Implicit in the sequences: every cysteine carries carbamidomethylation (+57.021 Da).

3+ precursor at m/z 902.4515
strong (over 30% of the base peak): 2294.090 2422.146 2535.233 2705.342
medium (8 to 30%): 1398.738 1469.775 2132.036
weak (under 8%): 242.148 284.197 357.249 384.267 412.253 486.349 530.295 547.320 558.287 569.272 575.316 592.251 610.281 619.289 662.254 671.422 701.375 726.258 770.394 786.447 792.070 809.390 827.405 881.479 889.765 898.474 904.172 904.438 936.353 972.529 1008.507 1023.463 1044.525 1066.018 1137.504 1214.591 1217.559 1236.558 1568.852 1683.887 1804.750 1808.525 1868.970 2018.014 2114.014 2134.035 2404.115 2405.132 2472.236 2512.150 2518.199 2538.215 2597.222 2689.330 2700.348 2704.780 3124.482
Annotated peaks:
  357.249 y3+
  671.422 y5+
  786.447 y6+
  972.529 y7+
  1398.738 y11+
  1469.775 y12+
  1568.852 y13+
  1868.970 y15+
  1008.507 y16++
  1066.018 y17++
  2294.090 y18+
  2422.146 y19+
  2535.233 y20+
  284.197 b3+
  412.253 b4+
  575.316 b5+
  1023.463 b8+
  1137.504 b9+
  1236.558 b10+
  2114.014 y17-NH3+
  2404.115 y19-H2O+
  2405.132 y19-NH3+
  2518.199 y20-NH3+
  558.287 b5-NH3+
  547.320 a5+
  2705.342 p+
  242.148 LQ internal
Suggested sequence: GILQYDM(+15.99)WNVAPTDLWDWKPLK
How sure: confident, 99%
Modifications: oxidation on M7; Calculated mass: 2704.3359 Da; Error: -1.2 ppm; Intensity explained: 79%; Backbone bonds with an ion: 14 of 21; From protein: Ribonucleoside-diphosphate reductase large subunit (Rrm1, P07742); Residues: 564-585; Observed mass: 2704.333 Da

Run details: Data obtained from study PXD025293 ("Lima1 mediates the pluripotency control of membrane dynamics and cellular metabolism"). The analysed material came from Mus musculus. Experimental condition: treatment: proximity-dependent biotinylation of Lima1 interactors; extract: anti-biotin antibody enrichment of biotinylated peptides. Digestion: trypsin. Recorded on timsTOF Pro. Fragments with a clear isotope pattern were recalculated as singly charged ions.